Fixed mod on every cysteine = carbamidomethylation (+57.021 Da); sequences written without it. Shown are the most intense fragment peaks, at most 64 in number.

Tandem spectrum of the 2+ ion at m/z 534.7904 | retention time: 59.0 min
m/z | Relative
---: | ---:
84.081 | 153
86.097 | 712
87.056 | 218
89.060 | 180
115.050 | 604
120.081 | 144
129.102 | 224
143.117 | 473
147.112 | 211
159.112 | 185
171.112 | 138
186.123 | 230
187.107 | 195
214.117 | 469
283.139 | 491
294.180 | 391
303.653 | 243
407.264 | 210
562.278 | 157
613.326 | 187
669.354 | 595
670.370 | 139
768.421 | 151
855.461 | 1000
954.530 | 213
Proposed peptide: NVSVFDLFK
Confidence: firm
PTMs: none
Molecular formula: C51H77N11O14
Calculated monoisotopic mass: 1067.5651 Da
Error: +1.0 ppm
Matched intensity: 73%
Measured neutral mass: 1067.566 Da
Explained peaks:
y1+	147.112
y2+	294.180
y3+	407.264
y5+	669.354
y6+	768.421
y7+	855.461
y8+	954.530
b2+	214.117
y1-H2O+	129.102
b3-H2O+	283.139
a1+	87.056
a2+	186.123
internal-VS-CO	159.112
internal-VS	187.107
K-NH3 immonium	84.081
L/I immonium	86.097
F immonium	120.081

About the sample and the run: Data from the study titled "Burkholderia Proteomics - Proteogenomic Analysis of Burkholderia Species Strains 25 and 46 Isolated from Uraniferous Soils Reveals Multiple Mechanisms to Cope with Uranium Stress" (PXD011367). The origin of the sample is Burkholderia sp. H5.7(2011). Recorded for this sample: strain: SRS-46; genome: SAMN08567954; material: cells; treatment: uranyl nitrate; dose: 1000 µM uranium; time: 1 day; medium: 4 M medium with 0.04% yeast extract. The protease here was trypsin. The measurements were made on Q Exactive.